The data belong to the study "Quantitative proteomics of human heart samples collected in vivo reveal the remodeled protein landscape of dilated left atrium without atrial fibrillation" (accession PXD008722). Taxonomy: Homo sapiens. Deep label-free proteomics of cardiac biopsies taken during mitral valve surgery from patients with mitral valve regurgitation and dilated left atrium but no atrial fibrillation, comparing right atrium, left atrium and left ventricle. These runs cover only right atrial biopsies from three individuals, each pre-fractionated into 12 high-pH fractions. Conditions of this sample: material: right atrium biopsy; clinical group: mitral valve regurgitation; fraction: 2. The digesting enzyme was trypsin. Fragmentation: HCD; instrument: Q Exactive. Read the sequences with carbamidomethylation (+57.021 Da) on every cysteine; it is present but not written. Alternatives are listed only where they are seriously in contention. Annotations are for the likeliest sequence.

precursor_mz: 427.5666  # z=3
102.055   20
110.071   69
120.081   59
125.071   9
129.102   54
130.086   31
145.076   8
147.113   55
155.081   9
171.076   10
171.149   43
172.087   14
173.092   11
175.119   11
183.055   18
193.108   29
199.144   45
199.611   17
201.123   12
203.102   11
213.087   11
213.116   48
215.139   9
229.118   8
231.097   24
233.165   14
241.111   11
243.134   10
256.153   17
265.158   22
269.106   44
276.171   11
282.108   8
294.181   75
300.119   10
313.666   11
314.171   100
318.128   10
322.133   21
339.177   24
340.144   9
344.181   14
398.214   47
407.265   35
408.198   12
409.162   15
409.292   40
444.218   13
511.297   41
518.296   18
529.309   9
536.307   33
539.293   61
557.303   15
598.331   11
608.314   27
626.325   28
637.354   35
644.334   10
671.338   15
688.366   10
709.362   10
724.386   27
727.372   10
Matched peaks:
102.055,a(1)
120.081,immonium F
129.102,y(1)-H2O
130.086,y(1)-NH3
147.113,y(1)
173.092,a(2)
276.171,y(2)-H2O
294.181,y(2)
300.119,internal STE-H2O
313.666,b(6)-H2O 2+
318.128,internal STE
339.177,b(3)-H2O
344.181,internal TEL
407.265,y(3)
444.218,b(4)
518.296,y(4)-H2O
529.309,a(5)
536.307,y(4)
539.293,b(5)-H2O
557.303,b(5)
626.325,b(6)-H2O
637.354,y(5)
644.334,b(6)
724.386,y(6)
727.372,b(7)-H2O
Possible identities:
* EARSLSTELFK (99%)
Modified residues: none
Molecular formula: C56H93N15O19
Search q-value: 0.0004
Neutral mass: 1279.678 Da
Order not fixed by the main ion series: E1-S4